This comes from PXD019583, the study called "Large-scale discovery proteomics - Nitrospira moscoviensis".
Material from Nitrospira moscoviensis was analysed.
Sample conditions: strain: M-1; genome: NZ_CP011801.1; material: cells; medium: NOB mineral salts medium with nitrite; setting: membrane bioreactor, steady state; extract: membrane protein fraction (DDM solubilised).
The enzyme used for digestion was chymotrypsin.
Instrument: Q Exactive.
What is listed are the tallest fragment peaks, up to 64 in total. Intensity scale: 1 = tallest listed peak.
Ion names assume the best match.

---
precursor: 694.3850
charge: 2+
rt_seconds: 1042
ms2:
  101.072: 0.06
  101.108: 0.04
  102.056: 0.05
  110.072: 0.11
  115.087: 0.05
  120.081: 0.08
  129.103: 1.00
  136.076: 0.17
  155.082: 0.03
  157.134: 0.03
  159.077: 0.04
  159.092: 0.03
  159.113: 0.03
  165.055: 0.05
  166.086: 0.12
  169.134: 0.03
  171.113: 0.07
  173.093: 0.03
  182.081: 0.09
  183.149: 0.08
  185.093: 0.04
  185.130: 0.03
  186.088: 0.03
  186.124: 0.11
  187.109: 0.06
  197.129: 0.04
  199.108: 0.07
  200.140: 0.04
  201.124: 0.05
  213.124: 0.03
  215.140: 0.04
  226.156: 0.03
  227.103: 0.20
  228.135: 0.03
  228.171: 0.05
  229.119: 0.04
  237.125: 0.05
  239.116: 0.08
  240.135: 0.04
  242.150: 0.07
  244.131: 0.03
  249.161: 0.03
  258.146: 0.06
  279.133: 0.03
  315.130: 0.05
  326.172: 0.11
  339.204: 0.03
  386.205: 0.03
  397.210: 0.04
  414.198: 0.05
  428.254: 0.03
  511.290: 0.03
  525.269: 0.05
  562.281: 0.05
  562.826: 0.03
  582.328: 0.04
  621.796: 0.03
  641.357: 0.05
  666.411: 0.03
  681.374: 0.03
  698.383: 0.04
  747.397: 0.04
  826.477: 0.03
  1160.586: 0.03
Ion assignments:
ion	m/z
a_1	101.11
Imm-E	102.06
Imm-F	120.08
y_1	166.09
b_2	228.17
y_2	237.13
b_3-H2O	339.20
b_4	428.25
b_5-NH3	525.27
y_5	562.28
b_6	641.36
b_7	698.38
y_7	747.40
b_8	826.48
y_11	1160.59
Suggested sequence: KVEANVGKPEVAF
Confidence: 99%
Mods: none | Formula: C63H102N16O19 | Theoretical neutral mass: 1386.7507 Da | Precursor error: +3.4 ppm | Share of listed intensity explained: 17% | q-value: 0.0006 | From protein: Elongation factor G (fusA, A0A0K2G9I2) | Position in protein: 470-482 | Neutral mass: 1386.755 Da